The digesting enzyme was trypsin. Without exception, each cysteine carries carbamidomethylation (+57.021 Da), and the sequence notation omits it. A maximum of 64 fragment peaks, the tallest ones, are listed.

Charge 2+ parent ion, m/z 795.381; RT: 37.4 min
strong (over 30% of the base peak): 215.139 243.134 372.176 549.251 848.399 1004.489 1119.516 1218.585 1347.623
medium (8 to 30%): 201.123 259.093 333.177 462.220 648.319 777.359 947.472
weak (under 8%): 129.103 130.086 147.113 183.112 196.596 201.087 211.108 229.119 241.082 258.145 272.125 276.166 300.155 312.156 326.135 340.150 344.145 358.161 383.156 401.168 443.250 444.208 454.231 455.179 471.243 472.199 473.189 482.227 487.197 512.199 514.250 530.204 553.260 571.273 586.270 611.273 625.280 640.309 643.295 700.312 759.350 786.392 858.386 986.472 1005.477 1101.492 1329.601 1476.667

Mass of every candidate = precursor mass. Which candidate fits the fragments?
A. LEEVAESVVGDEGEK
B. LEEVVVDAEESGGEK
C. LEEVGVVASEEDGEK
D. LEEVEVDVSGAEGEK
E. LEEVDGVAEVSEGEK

Result: E, LEEVDGVAEVSEGEK.

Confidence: 99%
Fragment ions: [(147.113, "y1 +K"), (333.177, "y3 +GE"), (462.220, "y4 +E"), (549.251, "y5 +S"), (648.319, "y6 +V"), (777.359, "y7 +E"), (848.399, "y8 +A"), (947.472, "y9 +V"), (1004.489, "y10 +G"), (1119.516, "y11 +D"), (1218.585, "y12 +V"), (1347.623, "y13 +E"), (1476.667, "y14 +E"), (243.134, "b2 +LE"), (372.176, "b3 +E"), (471.243, "b4 +V"), (586.270, "b5 +D"), (643.295, "b6 +G"), (129.103, "y1-H2O"), (130.086, "y1-NH3"), (258.145, "y2-H2O"), (444.208, "y4-H2O"), (759.350, "y7-H2O"), (986.472, "y10-H2O"), (625.280, "b6-H2O"), (215.139, "a2"), (443.250, "a4"), (201.087, "int. AE"), (201.123, "int. EV-CO"), (211.108, "int. EV-H2O"), (229.119, "int. EV"), (241.082, "int. EE-H2O"), (259.093, "int. EE"), (272.125, "int. VDG"), (300.155, "int. VAE"), (326.135, "int. EVD-H2O"), (340.150, "int. EEV-H2O"), (344.145, "int. EVD"), (358.161, "int. EEV"), (401.168, "int. EVDG"), (473.189, "int. EEVD")]